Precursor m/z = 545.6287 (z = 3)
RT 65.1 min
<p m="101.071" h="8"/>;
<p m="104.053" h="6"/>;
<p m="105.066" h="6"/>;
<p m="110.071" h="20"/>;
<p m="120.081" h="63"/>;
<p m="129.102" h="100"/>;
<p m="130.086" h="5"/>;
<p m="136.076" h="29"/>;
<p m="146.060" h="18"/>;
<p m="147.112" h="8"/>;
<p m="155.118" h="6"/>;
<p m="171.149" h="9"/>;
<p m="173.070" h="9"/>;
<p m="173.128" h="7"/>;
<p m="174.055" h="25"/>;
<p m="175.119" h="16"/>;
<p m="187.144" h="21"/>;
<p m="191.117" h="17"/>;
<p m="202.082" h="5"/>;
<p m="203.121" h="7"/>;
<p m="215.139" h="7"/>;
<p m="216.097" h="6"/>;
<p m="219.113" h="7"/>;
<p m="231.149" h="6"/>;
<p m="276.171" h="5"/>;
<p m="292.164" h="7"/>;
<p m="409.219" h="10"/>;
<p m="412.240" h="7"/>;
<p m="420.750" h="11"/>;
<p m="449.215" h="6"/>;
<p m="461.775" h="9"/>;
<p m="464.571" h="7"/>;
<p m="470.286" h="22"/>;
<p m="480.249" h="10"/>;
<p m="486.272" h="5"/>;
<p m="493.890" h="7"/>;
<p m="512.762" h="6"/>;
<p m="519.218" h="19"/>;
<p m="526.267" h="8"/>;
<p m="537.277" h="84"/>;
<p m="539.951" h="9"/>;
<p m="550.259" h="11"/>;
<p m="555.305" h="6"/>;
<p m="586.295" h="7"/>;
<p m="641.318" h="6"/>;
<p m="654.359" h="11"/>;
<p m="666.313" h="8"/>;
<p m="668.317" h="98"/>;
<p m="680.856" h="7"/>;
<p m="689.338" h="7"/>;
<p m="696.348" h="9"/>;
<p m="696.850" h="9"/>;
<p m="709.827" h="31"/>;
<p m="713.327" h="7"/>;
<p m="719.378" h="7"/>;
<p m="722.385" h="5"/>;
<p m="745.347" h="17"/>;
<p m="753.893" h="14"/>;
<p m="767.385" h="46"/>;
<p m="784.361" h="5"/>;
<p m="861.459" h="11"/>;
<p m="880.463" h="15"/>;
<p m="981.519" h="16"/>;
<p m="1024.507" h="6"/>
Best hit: KFSYKTIVMGASFR
Confidence in the match: 99%
Mods: none; Chemical formula: C76H119N19O19S; Calculated mass: 1633.8650 Da; Precursor error: -0.5 ppm; Share of listed intensity explained: 48%; Organism: Homo sapiens; Observed mass: 1633.864 Da
Peak labels:
  104.053 M immonium
  120.081 F immonium
  136.076 Y immonium
  175.119 y1
  187.144 int. TI-CO
  215.139 int. TI
  216.097 int. GAS
  276.171 b2
  292.164 int. YK
  409.219 y3
  526.267 b4
  537.277 y5
  539.951 precursor-NH3^3+
  555.305 y10^2+
  654.359 b5
  668.317 y6
  753.893 y13^2+
  767.385 y7
  880.463 y8
  981.519 y9

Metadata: The sample originates from Homo sapiens. Sample details: clinical group: acute myeloid leukemia; method: Q Exactive LC-MS/MS. Enzyme: trypsin. Fragmentation type: HCD.